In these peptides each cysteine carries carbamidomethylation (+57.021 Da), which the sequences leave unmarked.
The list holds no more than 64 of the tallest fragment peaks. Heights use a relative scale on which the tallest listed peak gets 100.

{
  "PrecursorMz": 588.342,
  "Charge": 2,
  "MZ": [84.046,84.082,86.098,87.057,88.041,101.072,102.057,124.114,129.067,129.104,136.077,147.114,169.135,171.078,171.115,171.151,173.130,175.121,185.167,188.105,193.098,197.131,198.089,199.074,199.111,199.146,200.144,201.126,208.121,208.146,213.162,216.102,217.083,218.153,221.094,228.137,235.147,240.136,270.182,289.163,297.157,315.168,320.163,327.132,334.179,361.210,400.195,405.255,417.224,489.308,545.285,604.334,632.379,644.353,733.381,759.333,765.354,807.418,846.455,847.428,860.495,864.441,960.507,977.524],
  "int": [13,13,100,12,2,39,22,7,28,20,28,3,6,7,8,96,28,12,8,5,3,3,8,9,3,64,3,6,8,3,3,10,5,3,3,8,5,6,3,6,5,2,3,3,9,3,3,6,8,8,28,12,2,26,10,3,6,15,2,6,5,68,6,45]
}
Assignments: no ion series assigned
Putative peptide: no peptide assigned

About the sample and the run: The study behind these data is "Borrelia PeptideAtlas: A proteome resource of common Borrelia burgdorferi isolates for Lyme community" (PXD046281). The sample was obtained from Borreliella burgdorferi. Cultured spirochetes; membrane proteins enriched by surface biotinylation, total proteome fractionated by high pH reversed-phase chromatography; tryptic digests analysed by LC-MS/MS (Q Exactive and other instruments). Recorded for this sample: strain: B31; time: stationary phase; method: Q Exactive.